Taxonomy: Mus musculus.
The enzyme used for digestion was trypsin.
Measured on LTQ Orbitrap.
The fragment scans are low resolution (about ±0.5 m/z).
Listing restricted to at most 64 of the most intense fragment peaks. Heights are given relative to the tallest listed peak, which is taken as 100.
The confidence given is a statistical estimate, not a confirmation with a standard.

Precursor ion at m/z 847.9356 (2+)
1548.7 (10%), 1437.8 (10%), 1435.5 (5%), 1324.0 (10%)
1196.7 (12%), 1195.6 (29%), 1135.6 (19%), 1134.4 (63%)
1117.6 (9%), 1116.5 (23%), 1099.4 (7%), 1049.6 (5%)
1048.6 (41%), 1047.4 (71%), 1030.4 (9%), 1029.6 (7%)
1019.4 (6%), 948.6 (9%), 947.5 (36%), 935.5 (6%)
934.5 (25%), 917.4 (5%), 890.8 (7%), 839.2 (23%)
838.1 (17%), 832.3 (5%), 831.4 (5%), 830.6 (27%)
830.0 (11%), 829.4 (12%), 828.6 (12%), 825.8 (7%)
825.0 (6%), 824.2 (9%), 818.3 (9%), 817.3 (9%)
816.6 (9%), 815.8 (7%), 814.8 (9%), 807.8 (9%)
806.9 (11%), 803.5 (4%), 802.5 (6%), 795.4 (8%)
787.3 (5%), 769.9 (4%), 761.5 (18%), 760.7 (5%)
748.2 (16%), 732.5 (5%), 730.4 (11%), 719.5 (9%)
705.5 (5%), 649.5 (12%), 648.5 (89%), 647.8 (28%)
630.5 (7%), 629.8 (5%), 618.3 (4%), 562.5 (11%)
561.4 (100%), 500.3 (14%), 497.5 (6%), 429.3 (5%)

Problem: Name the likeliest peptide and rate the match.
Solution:
1) [Carbamidomethyl]-VTNGAFTGEISPGM[Oxidation]IK - 85%

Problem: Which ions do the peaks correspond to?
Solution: 429.3 = b(4), 500.3 = b(5), 561.4 = y(5), 562.5 = y(5) isotope, 648.5 = y(6), 649.5 = y(6) isotope, 719.5 = y(14)^2+, 730.4 = b(7)-18, 748.2 = b(7), 761.5 = y(7), 769.9 = y(15)^2+, 787.3 = b(8)-18, 839.2 = parent-18^2+, 917.4 = b(9)-17, 934.5 = b(9), 935.5 = b(9) isotope, 947.5 = y(9), 948.6 = y(9) isotope, 1029.6 = b(10)-18, 1030.4 = b(10)-17 or y(10)-18, 1047.4 = b(10), 1048.6 = y(10), 1049.6 = y(10) isotope, 1116.5 = b(11)-18, 1134.4 = b(11), 1135.6 = b(11) isotope, 1195.6 = y(11), 1196.7 = y(11) isotope, 1435.5 = b(14), 1437.8 = y(14), 1548.7 = b(15)